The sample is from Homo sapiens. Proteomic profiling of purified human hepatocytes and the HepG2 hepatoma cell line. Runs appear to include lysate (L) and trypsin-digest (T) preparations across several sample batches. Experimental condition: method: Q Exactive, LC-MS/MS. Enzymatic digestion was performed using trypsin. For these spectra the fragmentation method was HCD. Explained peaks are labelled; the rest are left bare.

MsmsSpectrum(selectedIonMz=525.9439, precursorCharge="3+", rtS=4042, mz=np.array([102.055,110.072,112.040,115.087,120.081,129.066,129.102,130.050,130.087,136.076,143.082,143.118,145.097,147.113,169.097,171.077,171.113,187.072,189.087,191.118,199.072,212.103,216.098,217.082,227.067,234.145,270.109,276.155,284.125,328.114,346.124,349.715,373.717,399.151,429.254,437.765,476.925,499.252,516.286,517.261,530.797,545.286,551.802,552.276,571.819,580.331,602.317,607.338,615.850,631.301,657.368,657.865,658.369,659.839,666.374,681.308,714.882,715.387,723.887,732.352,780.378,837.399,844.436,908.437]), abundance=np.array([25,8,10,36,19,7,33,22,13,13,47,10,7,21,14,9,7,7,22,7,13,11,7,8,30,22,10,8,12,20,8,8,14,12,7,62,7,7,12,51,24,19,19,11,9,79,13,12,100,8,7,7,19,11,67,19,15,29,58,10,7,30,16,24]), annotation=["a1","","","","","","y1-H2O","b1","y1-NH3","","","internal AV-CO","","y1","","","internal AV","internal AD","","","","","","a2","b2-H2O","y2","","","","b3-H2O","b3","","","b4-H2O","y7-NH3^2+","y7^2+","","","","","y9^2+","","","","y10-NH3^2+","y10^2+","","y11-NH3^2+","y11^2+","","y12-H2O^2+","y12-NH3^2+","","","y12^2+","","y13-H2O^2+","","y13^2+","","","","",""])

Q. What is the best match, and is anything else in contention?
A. (+42.01)-SDTAVADTRRLNSK - secure, 99%
Probable second peptide in the scan: TGRVMLGETNPADSK, charge 3, m/z 525.93; its peaks: y5 517.261, b5 545.286, y6 631.301, b6 658.369, y7 732.352, b8 844.436